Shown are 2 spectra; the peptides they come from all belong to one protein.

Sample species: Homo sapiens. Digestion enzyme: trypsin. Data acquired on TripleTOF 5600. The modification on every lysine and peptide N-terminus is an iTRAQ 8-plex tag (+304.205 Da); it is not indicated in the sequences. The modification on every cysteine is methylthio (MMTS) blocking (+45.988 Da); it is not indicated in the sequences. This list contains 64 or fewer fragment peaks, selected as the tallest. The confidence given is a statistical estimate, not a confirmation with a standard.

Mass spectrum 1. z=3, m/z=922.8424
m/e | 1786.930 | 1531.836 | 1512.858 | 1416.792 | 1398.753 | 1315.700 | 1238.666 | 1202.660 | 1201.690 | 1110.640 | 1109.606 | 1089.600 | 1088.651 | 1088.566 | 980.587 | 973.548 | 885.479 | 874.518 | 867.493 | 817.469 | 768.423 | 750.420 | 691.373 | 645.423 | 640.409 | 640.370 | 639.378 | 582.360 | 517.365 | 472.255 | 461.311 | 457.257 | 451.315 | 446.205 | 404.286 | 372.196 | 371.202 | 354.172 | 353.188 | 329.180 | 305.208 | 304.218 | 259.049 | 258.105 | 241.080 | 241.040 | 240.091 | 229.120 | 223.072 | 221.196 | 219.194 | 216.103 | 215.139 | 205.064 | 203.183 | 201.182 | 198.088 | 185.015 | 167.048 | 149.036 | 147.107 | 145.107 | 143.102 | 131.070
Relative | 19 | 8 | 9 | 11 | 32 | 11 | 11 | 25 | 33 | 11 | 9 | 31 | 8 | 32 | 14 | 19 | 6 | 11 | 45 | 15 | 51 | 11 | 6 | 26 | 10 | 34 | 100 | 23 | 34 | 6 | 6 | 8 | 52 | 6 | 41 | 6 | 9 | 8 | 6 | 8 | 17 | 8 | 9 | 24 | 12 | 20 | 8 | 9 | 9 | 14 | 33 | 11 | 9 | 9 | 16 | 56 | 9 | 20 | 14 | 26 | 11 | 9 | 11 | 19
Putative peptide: VIQGDGVDINTLQEIVEGMK
Probability: 0.99
Peak assignments:
- y3, 639.38
- y1, 451.32
- y4, 768.42
- y5, 867.49
- b1, 404.29
- b2, 517.37
- b9, 1201.69
- b11-H2O, 1398.75
- b3, 645.42
- y2, 582.36
- b14, 1786.93
- b7, 973.55
- b5, 817.47
- y6, 980.59
- b10, 1315.70
- y4-H2O, 750.42
- b11, 1416.79
- internal TL, 215.14
- internal DI, 229.12
- y7, 1109.61
- internal INT, 329.18

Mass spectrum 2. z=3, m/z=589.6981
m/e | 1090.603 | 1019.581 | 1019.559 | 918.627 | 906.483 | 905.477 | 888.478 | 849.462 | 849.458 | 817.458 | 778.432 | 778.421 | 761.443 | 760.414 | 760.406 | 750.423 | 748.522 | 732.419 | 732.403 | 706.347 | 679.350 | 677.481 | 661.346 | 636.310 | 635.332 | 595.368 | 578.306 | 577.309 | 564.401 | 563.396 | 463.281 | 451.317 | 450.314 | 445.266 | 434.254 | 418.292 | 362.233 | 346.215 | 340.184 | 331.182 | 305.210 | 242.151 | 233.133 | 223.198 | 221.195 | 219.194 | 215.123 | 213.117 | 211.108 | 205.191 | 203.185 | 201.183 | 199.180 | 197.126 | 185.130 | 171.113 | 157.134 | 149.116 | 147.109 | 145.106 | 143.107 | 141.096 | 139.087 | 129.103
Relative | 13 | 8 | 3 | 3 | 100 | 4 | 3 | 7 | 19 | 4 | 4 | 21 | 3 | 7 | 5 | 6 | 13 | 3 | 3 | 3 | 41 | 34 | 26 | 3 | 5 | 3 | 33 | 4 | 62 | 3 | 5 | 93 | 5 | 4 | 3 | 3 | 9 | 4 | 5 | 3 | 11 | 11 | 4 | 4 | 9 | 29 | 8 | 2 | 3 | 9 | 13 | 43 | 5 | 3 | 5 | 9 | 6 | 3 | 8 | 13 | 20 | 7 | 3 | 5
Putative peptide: GTDTVAGLALIK
Probability: 0.99
Peak assignments:
- b7, 906.48
- y1, 451.32
- y2, 564.40
- b4, 679.35
- y3, 677.48
- b3, 578.31
- b4-H2O, 661.35
- b5, 778.42
- y4, 748.52
- b9, 1090.60
- internal AGL, 242.15
- intact tag, 305.21
- internal VA, 171.11
- b1, 362.23
- b5-H2O, 760.41
- b6, 849.46
- internal LA-CO, 157.13
- a5, 750.42
- internal LA, 185.13
- b2, 463.28
- b2-H2O, 445.27
- b7-H2O, 888.48
- b8, 1019.56
- y6, 918.63

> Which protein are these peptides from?
Nicotinamide phosphoribosyltransferase (NAMPT, P43490).

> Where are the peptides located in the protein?
GTDTVAGLALIK (217-228), VIQGDGVDINTLQEIVEGMK (350-369).

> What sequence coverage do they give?
They cover 7% of the protein, 32 of its 491 residues.